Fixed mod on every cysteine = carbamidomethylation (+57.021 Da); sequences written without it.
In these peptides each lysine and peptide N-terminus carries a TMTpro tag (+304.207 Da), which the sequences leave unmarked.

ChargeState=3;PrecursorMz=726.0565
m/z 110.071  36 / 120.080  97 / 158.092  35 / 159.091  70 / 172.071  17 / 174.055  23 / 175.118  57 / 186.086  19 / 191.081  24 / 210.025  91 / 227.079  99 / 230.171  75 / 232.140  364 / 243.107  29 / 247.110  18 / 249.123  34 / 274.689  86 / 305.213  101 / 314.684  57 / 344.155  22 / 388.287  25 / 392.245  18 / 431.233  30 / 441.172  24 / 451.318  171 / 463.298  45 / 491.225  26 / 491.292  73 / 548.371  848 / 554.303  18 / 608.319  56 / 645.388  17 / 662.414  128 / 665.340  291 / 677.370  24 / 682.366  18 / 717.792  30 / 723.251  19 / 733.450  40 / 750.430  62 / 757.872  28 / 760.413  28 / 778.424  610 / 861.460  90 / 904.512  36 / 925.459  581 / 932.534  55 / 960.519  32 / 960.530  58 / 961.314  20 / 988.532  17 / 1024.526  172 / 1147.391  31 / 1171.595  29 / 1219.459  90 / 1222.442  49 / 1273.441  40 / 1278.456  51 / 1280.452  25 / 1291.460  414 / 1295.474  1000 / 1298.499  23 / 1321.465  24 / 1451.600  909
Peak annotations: [(451.318, "y1 +K"), (548.371, "y2 +P"), (274.689, "y2^2"), (662.414, "y3 +N"), (733.450, "y4 +A"), (904.512, "y6 +GN"), (392.245, "b1 +S"), (608.319, "b3 +SE"), (665.340, "b4 +G"), (778.424, "b5 +L"), (925.459, "b6 +M[Oxidation]"), (1024.526, "b7 +V"), (1171.595, "b8 +F"), (645.388, "y3-NH3"), (988.532, "y7-NH3"), (760.413, "b5-H2O"), (861.460, "b6-CH4SO"), (960.530, "b7-CH4SO"), (750.430, "a5"), (158.092, "int. NA-CO"), (172.071, "int. GN"), (186.086, "int. NA"), (243.107, "int. GNA"), (247.110, "int. M[Oxidation]V"), (249.123, "int. FT"), (344.155, "int. TGNA"), (120.080, "Imm-F"), (305.213, "cleaved tag")]
Interpretation: SSEGLM[Oxidation]VFTGNANPK
Confidence: 99%
Close rivals: none found
Mass error: -0.7 ppm; Backbone bonds with an ion: 12 of 14; Precursor neutral mass: 2175.148 Da; Residues whose order the peaks leave open: S2-E3, G10-N11

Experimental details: Proteins were cut into peptides with trypsin. Instrument of acquisition: Orbitrap Exploris 480. The software merged each recognised isotope cluster into one peak at charge 1.